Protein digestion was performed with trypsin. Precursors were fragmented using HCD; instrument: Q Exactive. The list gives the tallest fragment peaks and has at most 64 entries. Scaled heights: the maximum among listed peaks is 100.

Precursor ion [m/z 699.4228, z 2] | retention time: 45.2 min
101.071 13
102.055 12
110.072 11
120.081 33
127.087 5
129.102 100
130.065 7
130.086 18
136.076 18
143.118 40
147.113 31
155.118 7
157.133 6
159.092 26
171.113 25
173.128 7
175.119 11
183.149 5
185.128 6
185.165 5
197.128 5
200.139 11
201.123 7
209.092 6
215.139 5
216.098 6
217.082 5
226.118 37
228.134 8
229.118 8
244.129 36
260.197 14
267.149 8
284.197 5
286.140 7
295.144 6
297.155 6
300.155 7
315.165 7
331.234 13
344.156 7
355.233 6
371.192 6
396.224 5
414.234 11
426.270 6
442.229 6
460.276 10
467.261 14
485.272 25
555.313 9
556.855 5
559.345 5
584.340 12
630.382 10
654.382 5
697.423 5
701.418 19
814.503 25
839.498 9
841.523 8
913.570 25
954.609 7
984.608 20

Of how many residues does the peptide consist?
The peptide has 14 residues.

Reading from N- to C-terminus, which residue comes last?
K = lysine.

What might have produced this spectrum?
GIDKAVIAAVEALK
Probability correct: 99%

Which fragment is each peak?
* 102.055 = E immonium
* 129.102 = y1-H2O
* 130.086 = y1-NH3
* 143.118 = a2
* 147.113 = y1
* 157.133 = int IA-CO
* 171.113 = b2
* 185.128 = int IA
* 200.139 = int KA
* 201.123 = int ID-CO
* 229.118 = int ID
* 244.129 = int DK
* 260.197 = y2
* 284.197 = int AVI
* 286.140 = b3
* 300.155 = int AVE
* 315.165 = int DKA
* 331.234 = y3
* 355.233 = int AVIA
* 371.192 = int AAVE
* 396.224 = b4-H2O
* 414.234 = b4
* 460.276 = y4
* 467.261 = b5-H2O
* 485.272 = b5
* 556.855 = y11²⁺
* 559.345 = y5
* 584.340 = b6
* 630.382 = y6
* 697.423 = b7
* 701.418 = y7
* 814.503 = y8
* 839.498 = b9
* 913.570 = y9
* 984.608 = y10

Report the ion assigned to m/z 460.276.
At m/z 460.276 the ion is y4, which denotes the last 4 residues (EALK), charge 1+.